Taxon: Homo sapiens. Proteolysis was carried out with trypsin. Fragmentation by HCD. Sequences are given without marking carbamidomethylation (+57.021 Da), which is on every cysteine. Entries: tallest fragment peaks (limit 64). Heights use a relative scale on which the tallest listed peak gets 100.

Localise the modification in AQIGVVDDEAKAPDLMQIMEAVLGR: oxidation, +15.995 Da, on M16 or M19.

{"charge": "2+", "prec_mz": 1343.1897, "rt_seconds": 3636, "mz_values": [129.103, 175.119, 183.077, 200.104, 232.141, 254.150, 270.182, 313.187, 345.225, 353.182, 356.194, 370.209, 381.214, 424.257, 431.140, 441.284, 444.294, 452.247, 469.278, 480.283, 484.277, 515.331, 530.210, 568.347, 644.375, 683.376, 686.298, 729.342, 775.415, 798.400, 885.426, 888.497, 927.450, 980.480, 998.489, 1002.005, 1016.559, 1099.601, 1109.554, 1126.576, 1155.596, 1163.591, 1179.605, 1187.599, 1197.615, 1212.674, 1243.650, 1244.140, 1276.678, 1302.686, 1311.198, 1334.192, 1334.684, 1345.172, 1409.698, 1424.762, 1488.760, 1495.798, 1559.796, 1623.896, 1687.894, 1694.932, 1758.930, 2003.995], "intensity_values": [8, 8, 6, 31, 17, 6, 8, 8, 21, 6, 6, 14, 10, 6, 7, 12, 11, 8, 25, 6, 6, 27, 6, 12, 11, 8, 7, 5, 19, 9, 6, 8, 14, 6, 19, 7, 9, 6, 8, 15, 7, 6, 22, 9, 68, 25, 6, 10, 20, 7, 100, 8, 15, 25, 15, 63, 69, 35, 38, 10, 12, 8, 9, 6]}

There is a fit between y7+ at 775.415, y8+ at 888.497 and y9+ at 1016.559 and M16, and none between y7+ at 775.415, y8+ at 888.497 and y9+ at 1016.559 and M19. site: M16 | peptide: AQIGVVDDEAKAPDLM[+15.9949]QIMEAVLGR.

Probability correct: 0.99
Peak identities: 175.119 (y1+) | 183.077 (b2-NH3+) | 200.104 (b2+) | 232.141 (y2+) | 270.182 (internal IGV) | 313.187 (b3+) | 345.225 (y3+) | 353.182 (b4-NH3+) | 370.209 (b4+) | 431.140 (internal DDEA) | 441.284 (a5+) | 444.294 (y4+) | 452.247 (b5-NH3+) | 469.278 (b5+) | 515.331 (y5+) | 568.347 (b6+) | 644.375 (y6+) | 683.376 (b7+) | 775.415 (y7+) | 798.400 (b8+) | 888.497 (y8+) | 927.450 (b9+) | 980.480 (b10-H2O+) | 998.489 (b10+) | 1002.005 (y18++) | 1016.559 (y9+) | 1099.601 (y10-CH4SO+) | 1109.554 (b11-NH3+) | 1126.576 (b11+) | 1163.591 (y10+) | 1179.605 (b12-H2O+) | 1197.615 (b12+) | 1212.674 (y11-CH4SO+) | 1243.650 (y23++) | 1276.678 (y11+) | 1334.192 (precursor-H2O++) | 1334.684 (precursor-NH3++) | 1409.698 (b14+) | 1424.762 (y13-CH4SO+) | 1488.760 (y13+) | 1495.798 (y14-CH4SO+) | 1559.796 (y14+) | 1623.896 (y15-CH4SO+) | 1687.894 (y15+) | 1694.932 (y16-CH4SO+) | 1758.930 (y16+)